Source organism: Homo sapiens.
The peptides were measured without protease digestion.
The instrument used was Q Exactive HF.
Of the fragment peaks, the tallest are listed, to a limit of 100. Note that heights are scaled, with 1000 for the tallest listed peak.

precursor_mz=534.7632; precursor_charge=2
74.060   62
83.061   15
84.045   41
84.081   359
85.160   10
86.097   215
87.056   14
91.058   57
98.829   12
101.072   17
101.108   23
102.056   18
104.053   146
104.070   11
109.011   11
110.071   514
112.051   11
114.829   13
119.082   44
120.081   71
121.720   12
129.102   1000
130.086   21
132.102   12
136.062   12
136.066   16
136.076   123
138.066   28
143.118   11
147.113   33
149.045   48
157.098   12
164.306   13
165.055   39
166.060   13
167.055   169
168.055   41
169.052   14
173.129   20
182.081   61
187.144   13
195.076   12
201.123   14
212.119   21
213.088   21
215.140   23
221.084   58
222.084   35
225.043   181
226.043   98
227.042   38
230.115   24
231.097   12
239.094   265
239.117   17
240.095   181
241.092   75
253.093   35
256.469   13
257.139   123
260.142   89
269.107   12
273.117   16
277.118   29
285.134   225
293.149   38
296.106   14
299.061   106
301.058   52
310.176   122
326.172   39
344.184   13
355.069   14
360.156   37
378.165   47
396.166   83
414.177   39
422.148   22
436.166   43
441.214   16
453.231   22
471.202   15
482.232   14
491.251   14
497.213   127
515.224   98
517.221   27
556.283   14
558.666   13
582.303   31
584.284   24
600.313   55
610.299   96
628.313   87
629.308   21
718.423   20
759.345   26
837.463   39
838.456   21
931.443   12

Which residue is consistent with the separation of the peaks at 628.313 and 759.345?
A residue mass of 131.040, that of methionine (M), matches the observed gap of 131.032.

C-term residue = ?
Tyrosine (Y).

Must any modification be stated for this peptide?
No, none to report.

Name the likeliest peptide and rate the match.
HFETIMKY (0.99)

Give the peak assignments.
182.081 y1+
310.176 y2+
441.214 y3+
285.134 b2+
414.177 b3+
515.224 b4+
628.313 b5+
759.345 b6+
293.149 y2-NH3+
396.166 b3-H2O+
497.213 b4-H2O+
610.299 b5-H2O+
257.139 a2+
600.313 a5+
326.172 int. ETI-H2O
344.184 int. ETI
360.156 int. FET-H2O
378.165 int. FET
491.251 int. FETI
74.060 imm(T)
84.045 imm(E-H2O)
84.081 imm(K-NH3)
86.097 imm(L/I)
101.108 imm(K)
102.056 imm(E)
104.053 imm(M)
110.071 imm(H)
120.081 imm(F)
136.076 imm(Y)